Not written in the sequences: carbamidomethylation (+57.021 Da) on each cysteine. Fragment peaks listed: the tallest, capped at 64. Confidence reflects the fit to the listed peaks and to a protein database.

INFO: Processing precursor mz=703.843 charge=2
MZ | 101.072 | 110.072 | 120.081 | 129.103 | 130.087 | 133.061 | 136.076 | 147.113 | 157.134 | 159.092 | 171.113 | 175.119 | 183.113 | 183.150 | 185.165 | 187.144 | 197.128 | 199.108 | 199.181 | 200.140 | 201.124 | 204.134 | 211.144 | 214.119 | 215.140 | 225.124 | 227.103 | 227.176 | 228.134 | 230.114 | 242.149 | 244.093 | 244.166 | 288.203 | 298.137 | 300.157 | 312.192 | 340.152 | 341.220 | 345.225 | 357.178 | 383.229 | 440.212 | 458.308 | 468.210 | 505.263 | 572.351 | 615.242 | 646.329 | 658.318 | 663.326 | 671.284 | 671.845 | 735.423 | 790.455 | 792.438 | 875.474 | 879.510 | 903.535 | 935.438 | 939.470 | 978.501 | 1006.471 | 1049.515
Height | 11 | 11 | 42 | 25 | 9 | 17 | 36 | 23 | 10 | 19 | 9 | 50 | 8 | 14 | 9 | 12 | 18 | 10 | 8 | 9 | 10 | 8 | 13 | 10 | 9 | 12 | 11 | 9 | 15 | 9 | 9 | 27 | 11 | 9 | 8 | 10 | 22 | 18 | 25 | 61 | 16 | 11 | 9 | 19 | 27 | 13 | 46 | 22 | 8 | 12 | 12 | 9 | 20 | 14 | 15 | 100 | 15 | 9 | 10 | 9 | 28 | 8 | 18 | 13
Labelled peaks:
175.119	y1
288.203	y2
345.225	y3
458.308	y4
572.351	y5
735.423	y6
792.438	y7
939.470	y8
225.124	b2
340.152	b3
468.210	b4
615.242	b5
875.474	y8-CH4SO
197.128	a2
440.212	a4
671.845	precursor-CH4SO++
171.113	int IG
200.140	int NI-CO
228.134	int NI
244.093	int DQ
357.178	int LDQ
101.072	imm(Q)
136.076	imm(Y)
Assignment: (-17.03)-QLDQM(+15.99)GYNIGIR - firm
Theoretical neutral mass: 1405.6660 Da; Explained intensity: 53%; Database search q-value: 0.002; Source protein: Trafficking protein particle complex subunit (At5g54750, A0A178UUA0); Taxon: Arabidopsis thaliana; Observed mass: 1405.671 Da; Order taken from the database: Q1-L2

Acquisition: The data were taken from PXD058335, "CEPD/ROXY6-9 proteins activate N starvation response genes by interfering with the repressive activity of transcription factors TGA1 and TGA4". Source organism: Arabidopsis thaliana. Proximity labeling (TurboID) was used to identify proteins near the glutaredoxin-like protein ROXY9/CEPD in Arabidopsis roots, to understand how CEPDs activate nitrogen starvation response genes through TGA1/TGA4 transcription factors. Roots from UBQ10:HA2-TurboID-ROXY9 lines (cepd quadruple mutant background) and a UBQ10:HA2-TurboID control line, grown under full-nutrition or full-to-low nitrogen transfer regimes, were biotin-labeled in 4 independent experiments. Recorded for this sample: strain: Col-0; material: root; treatment: biotin 150 µM, 1 h; extract: streptavidin pull-down of biotinylated proteins. Proteins were digested with trypsin. Which instrument? Q Exactive HF. Fragments with a clear isotope pattern were recalculated as singly charged ions.